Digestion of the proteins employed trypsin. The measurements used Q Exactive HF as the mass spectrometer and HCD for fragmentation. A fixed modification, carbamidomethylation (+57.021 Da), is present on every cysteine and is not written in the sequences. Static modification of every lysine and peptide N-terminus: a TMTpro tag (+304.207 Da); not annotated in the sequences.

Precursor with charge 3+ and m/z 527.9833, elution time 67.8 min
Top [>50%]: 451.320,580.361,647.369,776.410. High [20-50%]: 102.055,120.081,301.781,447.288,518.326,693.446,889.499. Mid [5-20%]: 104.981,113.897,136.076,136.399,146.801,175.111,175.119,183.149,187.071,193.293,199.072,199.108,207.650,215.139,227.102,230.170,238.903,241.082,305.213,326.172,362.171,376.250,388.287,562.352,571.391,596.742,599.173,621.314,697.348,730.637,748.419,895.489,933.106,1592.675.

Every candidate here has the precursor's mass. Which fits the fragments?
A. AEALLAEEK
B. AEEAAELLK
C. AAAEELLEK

Selected: C, AAAEELLEK.

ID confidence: 99%
Ion assignments:
451.320	y1+
580.361	y2+
693.446	y3+
376.250	b1+
447.288	b2+
518.326	b3+
647.369	b4+
776.410	b5+
889.499	b6+
562.352	y2-H2O+
748.419	a5+
102.055	imm. E
305.213	tag ion